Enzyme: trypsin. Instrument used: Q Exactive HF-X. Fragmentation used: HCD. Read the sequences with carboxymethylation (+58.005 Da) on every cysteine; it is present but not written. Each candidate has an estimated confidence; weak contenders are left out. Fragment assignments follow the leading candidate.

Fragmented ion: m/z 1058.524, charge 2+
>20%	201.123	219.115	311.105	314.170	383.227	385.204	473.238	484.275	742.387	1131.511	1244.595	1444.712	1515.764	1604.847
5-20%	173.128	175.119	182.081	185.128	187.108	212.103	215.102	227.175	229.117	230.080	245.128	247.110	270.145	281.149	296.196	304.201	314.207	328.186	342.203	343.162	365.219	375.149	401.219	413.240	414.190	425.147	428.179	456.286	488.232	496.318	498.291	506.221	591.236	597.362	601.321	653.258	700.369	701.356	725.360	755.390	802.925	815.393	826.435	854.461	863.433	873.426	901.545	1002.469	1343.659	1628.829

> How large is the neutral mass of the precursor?
The neutral mass is 2115.033 Da, from (m/z − 1.00728) × 2.

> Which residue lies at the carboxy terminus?
That is arginine (R).

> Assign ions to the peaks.
175.119 is y1 +R | 742.387 is y6 | 873.426 is y7 +M | 1002.469 is y8 +E | 1131.511 is y9 +E | 1244.595 is y10 +L | 1343.659 is y11 +V | 1444.712 is y12 +T | 1628.829 is y14 +LA | 375.149 is b4 | 488.232 is b5 +I | 601.321 is b6 +L | 725.360 is y6-NH3 | 755.390 is b8-H2O | 854.461 is b9-H2O | 296.196 is int TVL-H2O | 314.207 is int TVL | 342.203 is int DIL | 413.240 is int DILA

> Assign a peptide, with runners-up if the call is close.
  ASTDILATVLEEMPPFPER | 90%

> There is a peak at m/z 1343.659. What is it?
m/z 1343.659, ion y11, the last 11 residues (VLEEMPPFPER), charge 1+.

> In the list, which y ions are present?
y1, y6, y7, y8, y9, y10, y11, y12 and y14.